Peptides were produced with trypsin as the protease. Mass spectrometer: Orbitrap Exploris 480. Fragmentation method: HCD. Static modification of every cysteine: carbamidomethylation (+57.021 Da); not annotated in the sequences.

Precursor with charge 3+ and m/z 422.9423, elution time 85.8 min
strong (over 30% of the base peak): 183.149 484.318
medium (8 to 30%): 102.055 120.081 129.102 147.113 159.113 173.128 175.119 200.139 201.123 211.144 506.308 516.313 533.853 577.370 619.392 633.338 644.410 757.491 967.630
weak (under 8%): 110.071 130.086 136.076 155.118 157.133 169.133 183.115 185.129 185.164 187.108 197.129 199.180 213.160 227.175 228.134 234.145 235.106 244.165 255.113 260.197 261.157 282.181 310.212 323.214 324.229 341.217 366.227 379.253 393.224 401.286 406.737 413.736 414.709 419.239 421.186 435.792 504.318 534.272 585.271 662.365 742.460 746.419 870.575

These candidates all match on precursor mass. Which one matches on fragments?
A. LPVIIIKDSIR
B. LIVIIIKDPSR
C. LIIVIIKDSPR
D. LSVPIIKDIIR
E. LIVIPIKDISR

D; LSVPIIKDIIR. b and y ion matches: 5 for A, 3 for B, 3 for C, 13 for D and 4 for E.

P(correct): 99%
Fragment annotation: 175.119 (y1), 401.286 (y3), 516.313 (y4), 644.410 (y5), 757.491 (y6), 379.253 (y6 2+), 870.575 (y7), 435.792 (y7 2+), 967.630 (y8), 484.318 (y8 2+), 323.214 (y8 3+), 533.853 (y9 2+), 577.370 (y10 2+), 201.123 (b2), 183.115 (b2-H2O), 282.181 (b3-H2O), 173.128 (a2), 159.113 (int. SV-CO), 169.133 (int. VP-CO), 183.149 (int. PI-CO), 187.108 (int. SV), 197.129 (int. VP), 199.180 (int. II-CO), 211.144 (int. PI), 227.175 (int. II), 310.212 (int. VPI), 324.229 (int. PII)
Further peaks fit a co-eluting peptide: NLILFAR, charge 2, m/z 423.76; its peaks: 228.134 (b2), 341.217 (b3), 393.224 (y3), 506.308 (y4), 619.392 (y5)